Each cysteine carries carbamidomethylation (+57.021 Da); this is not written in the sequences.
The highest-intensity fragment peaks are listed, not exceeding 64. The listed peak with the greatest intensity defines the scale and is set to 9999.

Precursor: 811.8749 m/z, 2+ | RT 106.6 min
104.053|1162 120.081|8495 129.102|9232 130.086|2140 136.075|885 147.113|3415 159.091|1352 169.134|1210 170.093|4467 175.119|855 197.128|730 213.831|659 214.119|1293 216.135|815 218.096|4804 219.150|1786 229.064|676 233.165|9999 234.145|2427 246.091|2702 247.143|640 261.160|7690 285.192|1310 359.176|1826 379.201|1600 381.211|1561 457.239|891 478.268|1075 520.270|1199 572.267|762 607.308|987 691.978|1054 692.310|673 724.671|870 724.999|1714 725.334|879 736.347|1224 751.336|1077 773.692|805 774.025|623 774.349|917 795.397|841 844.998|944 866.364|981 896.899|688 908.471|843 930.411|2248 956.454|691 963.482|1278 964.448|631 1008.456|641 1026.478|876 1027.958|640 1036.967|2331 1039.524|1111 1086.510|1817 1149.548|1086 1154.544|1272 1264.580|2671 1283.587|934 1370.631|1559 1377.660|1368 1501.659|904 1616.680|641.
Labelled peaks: [(147.113, "y1"), (379.201, "y3"), (478.268, "y4"), (607.308, "y5"), (736.347, "y6"), (963.482, "y8"), (1149.548, "y10"), (1264.580, "y11"), (1377.660, "y12"), (246.091, "b2"), (359.176, "b3"), (129.102, "y1-H2O"), (130.086, "y1-NH3"), (229.064, "b2-NH3"), (218.096, "a2"), (104.053, "imm(M)")]
Leading candidate: NMLDDANLEEVTMK (almost certain)
Modified residues: none | Elemental formula: C66H111N17O26S2 | Mass error: +1.5 ppm | Explained intensity: 32% | Bonds covered: 9 of 13 | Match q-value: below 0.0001 | Source protein: DEK-C domain-containing protein (DPMN_081428, A0A9D3Y4Y4) | Precursor neutral mass: 1621.735 Da
Probably mixed in: LFVGGVKDDMSEDMIREEFSK/3 at m/z 811.39, with y2 234.145, b2 261.160, y3 381.211, y6 795.397, y8 1039.524, y9 1154.544, y10 1283.587, y11 1370.631, y12 1501.659

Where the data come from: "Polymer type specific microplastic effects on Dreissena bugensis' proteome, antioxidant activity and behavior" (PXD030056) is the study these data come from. The analysed material came from Dreissena rostriformis bugensis. Conditions of this sample: material: digestive gland. The protease here was trypsin. Tandem mass spectra were obtained on Q Exactive HF-X.